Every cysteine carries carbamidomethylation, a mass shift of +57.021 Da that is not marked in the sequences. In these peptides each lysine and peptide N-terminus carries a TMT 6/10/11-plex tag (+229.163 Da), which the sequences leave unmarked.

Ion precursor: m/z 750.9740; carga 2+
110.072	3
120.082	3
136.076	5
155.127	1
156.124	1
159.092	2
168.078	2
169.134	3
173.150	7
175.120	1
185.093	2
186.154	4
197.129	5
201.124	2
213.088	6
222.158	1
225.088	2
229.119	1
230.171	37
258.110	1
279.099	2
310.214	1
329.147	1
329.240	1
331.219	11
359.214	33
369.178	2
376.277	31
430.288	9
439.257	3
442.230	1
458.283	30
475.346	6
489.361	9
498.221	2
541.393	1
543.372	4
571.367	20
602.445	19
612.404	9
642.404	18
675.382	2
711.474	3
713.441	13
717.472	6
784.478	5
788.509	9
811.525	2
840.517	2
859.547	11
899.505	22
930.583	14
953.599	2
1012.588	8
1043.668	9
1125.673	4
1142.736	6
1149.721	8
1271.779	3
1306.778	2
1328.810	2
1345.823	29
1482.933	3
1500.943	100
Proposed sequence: EVIAAADLLK [near certain]
PTMs: only the fixed ones
Elemental formula: C63[13C]8H123N13[15N]2O19
Calculated mass: 1499.9329 Da
Precursor mass error: +0.4 ppm
Backbone bonds with an ion: 9 of 9
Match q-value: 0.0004
Source protein: Pyruvate dehydrogenase E1 component (pdhA, Q59097)
Residues: 745-754
Observed mass: 1499.933 Da
Ions assigned: int(DL-CO) = 201.124, int(DL) = 229.119, intact tag = 230.171, int(AAD) = 258.110, int(AAAD) = 329.147, a1 = 331.219, b1 = 359.214, y1 = 376.277, a2 = 430.288, b2 = 458.283, y2 = 489.361, a3 = 543.372, b3 = 571.367, y3 = 602.445, b4 = 642.404, b5 = 713.441, y4 = 717.472, b6 = 784.478, y5 = 788.509, y6 = 859.547, b7 = 899.505, y7 = 930.583, b8 = 1012.588, y8 = 1043.668, b9 = 1125.673, y9 = 1142.736, parent = 1500.943

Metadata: The sample comes from Cupriavidus necator H16. Sample conditions: strain: H16; material: cells. Proteolysis was carried out with trypsin. Instrument: Q Exactive. Fragments with a clear isotope pattern were recalculated as singly charged ions.